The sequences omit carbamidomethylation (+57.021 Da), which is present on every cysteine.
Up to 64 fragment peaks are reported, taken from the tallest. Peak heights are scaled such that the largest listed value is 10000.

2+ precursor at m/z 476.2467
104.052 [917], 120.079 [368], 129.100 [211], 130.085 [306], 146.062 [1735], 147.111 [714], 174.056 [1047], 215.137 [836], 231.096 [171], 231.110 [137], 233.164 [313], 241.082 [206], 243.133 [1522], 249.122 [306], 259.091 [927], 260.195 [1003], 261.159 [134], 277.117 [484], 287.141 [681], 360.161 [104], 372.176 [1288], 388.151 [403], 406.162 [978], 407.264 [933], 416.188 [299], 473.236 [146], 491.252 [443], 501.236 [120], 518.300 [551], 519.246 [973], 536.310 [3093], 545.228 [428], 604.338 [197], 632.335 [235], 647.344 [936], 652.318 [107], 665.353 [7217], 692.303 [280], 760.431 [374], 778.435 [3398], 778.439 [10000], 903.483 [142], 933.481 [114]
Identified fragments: 147.111 [y1] | 260.195 [y2] | 407.264 [y3] | 536.310 [y4] | 665.353 [y5] | 778.435 [y6] | 174.056 [b1] | 287.141 [b2] | 416.188 [b3] | 545.228 [b4] | 692.303 [b5] | 130.085 [y1-NH3] | 518.300 [y4-H2O] | 647.344 [y5-H2O] | 760.431 [y6-H2O] | 146.062 [a1] | 231.096 [internal EE-CO] | 233.164 [internal FI-CO] | 241.082 [internal EE-H2O] | 243.133 [internal LE] | 249.122 [internal EF-CO] | 259.091 [internal EE] | 261.159 [internal FI] | 277.117 [internal EF] | 372.176 [internal LEE] | 388.151 [internal EEF-H2O] | 406.162 [internal EEF] | 519.246 [internal LEEF] | 104.052 [immonium M] | 120.079 [immonium F]
Peptide matches:
1) [+42.0106]-MLEEFIK (99%)
Modifications: acetylation on the N-terminus; Chemical formula: C44H70N8O13S; Theoretical neutral mass: 950.4783 Da; Precursor error: +0.6 ppm; Explained intensity: 71%; Cleavages seen: 6 of 6; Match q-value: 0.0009; Stretches of unproven order: none

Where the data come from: The sample derives from Schistosoma haematobium. Sample details: strain: Egyptian strain. Digest: trypsin. Mass spectrometer used: TripleTOF 5600.